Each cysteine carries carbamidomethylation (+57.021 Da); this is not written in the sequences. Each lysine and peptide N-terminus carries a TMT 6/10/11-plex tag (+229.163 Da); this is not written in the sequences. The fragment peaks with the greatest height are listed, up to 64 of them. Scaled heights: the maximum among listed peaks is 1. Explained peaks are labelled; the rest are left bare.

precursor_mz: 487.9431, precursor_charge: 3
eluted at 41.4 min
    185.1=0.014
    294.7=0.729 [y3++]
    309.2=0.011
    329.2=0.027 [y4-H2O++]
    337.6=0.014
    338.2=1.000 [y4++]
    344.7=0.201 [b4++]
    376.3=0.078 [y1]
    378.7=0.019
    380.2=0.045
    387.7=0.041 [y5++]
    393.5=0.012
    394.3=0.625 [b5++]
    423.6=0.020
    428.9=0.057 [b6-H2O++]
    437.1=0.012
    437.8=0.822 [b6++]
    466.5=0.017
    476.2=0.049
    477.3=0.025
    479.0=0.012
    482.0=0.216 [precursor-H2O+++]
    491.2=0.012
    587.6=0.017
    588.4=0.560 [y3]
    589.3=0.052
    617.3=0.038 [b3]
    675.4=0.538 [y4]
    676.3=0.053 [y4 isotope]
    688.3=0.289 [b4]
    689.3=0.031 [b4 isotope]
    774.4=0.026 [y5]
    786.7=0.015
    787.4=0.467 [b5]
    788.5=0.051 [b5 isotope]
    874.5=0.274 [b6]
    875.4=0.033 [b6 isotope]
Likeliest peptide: ICNAVSPDK
Confidence: high
Alternatives: none
Modifications: only the fixed ones | Elemental formula: C57[13C]8H110N14[15N]2O19S | Theoretical neutral mass: 1460.8063 Da | Precursor mass error: +0.8 ppm | Backbone bonds with an ion: 5 of 8 | Protein: Bifunctional methylenetetrahydrofolate dehydrogenase/cyclohydrolase, mitochondrial (MTHFD2, P13995) | Taxon: Homo sapiens | Neutral mass: 1460.807 Da | Residues the ladder does not order: I1-N3, P7-D8

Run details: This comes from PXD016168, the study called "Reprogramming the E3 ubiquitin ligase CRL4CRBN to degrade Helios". The sample comes from Homo sapiens. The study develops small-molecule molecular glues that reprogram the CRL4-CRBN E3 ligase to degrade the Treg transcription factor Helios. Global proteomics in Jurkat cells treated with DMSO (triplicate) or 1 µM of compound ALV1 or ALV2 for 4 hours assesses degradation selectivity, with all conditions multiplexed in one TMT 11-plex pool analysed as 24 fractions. The sample: run type: fraction series; strain: Jurkat; material: cells; health: T-cell acute lymphoblastic leukemia cell line; time: 4 hours; tmt channels: vehicle (DMSO) x3, ALV1 1 µM, ALV2 1 µM; fraction: 1. Proteolysis: trypsin. Instrument: Orbitrap Fusion Lumos (fragmentation by CID). The fragment scans are low resolution (about ±0.5 m/z).